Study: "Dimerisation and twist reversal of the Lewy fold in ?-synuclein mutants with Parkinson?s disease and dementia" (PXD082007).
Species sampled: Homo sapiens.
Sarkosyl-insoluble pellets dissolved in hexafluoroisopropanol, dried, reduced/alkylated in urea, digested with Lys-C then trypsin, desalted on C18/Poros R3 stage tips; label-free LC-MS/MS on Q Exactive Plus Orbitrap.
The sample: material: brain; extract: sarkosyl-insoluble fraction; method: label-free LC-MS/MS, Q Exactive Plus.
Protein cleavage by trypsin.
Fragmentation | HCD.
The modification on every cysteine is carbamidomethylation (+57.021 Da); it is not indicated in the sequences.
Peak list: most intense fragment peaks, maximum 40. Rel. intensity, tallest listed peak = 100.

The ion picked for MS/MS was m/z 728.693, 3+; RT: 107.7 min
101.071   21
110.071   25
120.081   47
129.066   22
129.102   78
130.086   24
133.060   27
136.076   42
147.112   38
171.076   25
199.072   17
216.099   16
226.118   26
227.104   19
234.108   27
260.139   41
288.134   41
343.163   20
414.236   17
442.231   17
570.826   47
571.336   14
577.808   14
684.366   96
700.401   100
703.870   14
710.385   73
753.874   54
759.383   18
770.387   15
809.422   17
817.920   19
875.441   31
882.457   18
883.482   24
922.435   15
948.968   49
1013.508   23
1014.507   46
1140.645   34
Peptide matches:
- TWFDKPNFNRTNSPGFQK (prob. 90%)
Mods: none | Elemental formula: C100H142N28O28 | Explained intensity: 35% | Bond coverage: 5 of 17 | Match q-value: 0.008 | From protein: RNA-binding protein 26 (RBM26, Q5T8P6) | Location: 506-523
Fragment assignments: 129.102 = y1-H2O | 753.874 = y13^2 | 948.968 = y16^2 | 120.081 = immonium F | 288.134 = b2 | 260.139 = a2 | 147.112 = y1 | 875.441 = y15^2 | 130.086 = y1-NH3 | 101.071 = immonium Q | 817.920 = y14^2 | 759.383 = y7-H2O